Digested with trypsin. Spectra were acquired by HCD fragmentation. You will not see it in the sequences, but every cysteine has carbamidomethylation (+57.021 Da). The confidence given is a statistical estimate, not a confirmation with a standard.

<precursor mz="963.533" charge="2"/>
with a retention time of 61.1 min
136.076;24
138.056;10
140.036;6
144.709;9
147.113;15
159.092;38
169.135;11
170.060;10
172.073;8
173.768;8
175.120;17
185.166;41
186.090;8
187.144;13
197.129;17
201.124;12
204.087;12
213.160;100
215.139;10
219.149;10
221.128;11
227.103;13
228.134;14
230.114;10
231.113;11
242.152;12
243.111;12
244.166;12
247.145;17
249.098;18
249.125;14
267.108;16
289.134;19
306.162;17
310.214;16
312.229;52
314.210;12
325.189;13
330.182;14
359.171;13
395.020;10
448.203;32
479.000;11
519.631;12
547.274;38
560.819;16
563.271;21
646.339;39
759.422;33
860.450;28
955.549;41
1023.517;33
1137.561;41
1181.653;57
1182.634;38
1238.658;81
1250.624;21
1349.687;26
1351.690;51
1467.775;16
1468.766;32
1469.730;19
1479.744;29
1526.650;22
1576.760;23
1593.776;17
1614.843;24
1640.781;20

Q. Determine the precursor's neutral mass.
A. 1925.051 Da, calculated as (m/z − 1.00728) × 2.

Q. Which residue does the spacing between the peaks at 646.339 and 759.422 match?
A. It works out to 113.083, which fits leucine or isoleucine (L/I) (residue mass 113.084).

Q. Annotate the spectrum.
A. 147.113 is y1 +K, 448.203 is y4 +EGD, 547.274 is y5 +V, 646.339 is y6 +V, 759.422 is y7 +I, 955.549 is y9 +PV, 1181.653 is y11 +PE, 1238.658 is y12 +G, 1467.775 is y14 +TQ, 1614.843 is y15 +F, 213.160 is b2 +LV, 312.229 is b3 +V, 1349.687 is y13-NH3, 185.166 is a2, 310.214 is internal PVI

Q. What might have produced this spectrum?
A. LVVFTQGPEPVIVVEGDK
Assignment confidence: 0.99
Alternative assignments: -

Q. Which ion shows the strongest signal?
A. m/z 213.160, ion b2, the first 2 residues (LV), charge 1+.

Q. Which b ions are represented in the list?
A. b2 and b3.

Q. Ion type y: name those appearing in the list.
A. y1, y4, y5, y6, y7, y9, y11, y12, y14 and y15.